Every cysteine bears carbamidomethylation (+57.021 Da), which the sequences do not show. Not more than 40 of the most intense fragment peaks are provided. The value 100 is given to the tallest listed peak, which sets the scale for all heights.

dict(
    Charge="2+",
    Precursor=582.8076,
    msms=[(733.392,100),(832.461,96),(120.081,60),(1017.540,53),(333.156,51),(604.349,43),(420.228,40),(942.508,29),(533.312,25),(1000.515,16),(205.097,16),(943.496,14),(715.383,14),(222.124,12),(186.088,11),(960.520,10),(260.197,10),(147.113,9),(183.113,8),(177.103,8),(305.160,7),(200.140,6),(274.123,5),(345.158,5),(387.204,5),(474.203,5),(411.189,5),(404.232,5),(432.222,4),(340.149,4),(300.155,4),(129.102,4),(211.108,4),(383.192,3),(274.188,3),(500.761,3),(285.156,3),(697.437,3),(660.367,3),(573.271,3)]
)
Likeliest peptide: FGQVEALCLK
Posterior probability: 99%
Chemical formula: C52H85N13O15S
Explained intensity: 92%
Backbone bonds with an ion: 9 of 9
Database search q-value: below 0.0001
From protein: Importin subunit alpha (LOC113498599, A0A7E5W2I6)
Residues the ladder does not order: none
Peak identities: 733.392: y6 | 832.461: y7 | 120.081: immonium F | 1017.540: y9 | 333.156: b3 | 604.349: y5 | 420.228: y3 | 942.508: y8-H2O | 533.312: y4 | 1000.515: y9-NH3 | 205.097: b2 | 943.496: y8-NH3 | 715.383: y6-H2O | 186.088: int. GQ | 960.520: y8 | 260.197: y2 | 147.113: y1 | 177.103: a2 | 305.160: a3 | 274.123: int. LC | 345.158: int. ALC | 387.204: int. LCL | 474.203: int. EALC | 404.232: a4 | 432.222: b4 | 300.155: int. VEA | 129.102: y1-H2O | 500.761: y9-NH3 2+ | 285.156: int. GQV

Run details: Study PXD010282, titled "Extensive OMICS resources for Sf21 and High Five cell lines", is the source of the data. Species in the dataset: Spodoptera frugiperda and Trichoplusia ni. The sample: strain: High Five; material: cells; extract: tryptic peptides, high pH reversed-phase prefractionated; method: MaxQuant Andromeda peak list, HCD FTMS. Protease for the digest: trypsin. Note that fragments of known charge are reported as if singly charged.